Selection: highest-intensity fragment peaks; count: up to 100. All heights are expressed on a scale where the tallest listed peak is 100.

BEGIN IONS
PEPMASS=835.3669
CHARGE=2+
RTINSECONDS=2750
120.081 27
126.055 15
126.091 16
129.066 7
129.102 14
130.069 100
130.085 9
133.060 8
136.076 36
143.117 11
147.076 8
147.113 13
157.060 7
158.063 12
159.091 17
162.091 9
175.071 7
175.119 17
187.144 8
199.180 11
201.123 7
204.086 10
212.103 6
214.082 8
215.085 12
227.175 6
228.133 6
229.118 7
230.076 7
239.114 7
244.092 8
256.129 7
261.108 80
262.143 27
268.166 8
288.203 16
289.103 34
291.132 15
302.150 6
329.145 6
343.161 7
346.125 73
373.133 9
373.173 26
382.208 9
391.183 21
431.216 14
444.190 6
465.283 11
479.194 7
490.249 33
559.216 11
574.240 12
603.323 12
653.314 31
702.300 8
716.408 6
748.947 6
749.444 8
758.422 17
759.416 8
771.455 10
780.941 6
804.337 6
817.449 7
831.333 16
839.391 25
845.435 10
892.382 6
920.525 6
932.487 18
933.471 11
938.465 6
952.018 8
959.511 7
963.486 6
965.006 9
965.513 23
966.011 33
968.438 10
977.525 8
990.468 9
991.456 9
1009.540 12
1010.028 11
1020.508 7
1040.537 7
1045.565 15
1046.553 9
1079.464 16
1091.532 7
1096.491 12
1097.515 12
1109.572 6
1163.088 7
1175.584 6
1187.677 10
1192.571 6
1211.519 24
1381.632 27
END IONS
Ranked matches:
#1 (+26)-MMGLDQEWYVEDK | 85%
Modified residues: an acetaldehyde adduct on the N-terminus | Calculated monoisotopic mass: 1668.7164 Da | Explained intensity: 52% | Protein match: Larval serum protein 1 gamma chain (Lsp1gamma, P11997) | Residues: 224-236 | Taxon: Drosophila melanogaster | Residues the ladder does not order: none
Annotated peaks:
m/z 129.102: y1-H2O
m/z 130.069: a1
m/z 130.085: y1-NH3
m/z 136.076: Imm-Y
m/z 147.113: y1
m/z 158.063: b1
m/z 159.091: Imm-W
m/z 201.123: int. LD-CO
m/z 229.118: int. LD
m/z 244.092: int. DQ
m/z 261.108: a2
m/z 262.143: y2
m/z 289.103: b2
m/z 346.125: b3
m/z 373.133: int. DQE
m/z 373.173: y3-H2O
m/z 391.183: y3
m/z 444.190: int. QEW
m/z 479.194: int. EWY
m/z 490.249: y4
m/z 559.216: int. DQEW
m/z 574.240: b5
m/z 653.314: y5
m/z 702.300: b6
m/z 831.333: b7
m/z 839.391: y6
m/z 968.438: y7
m/z 1079.464: y8-NH3
m/z 1096.491: y8
m/z 1211.519: y9
m/z 1381.632: y11

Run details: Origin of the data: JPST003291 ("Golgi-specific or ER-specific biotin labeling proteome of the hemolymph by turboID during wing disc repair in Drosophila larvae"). Sample source (organism): Drosophila melanogaster. Recorded for this sample: material: larval hemolymph; genotype: fat body Mgat2-V5-TurboID (Golgi-targeted); treatment: wing disc ablation. Protease: trypsin. Spectra from Q Exactive, fragmentation method HCD.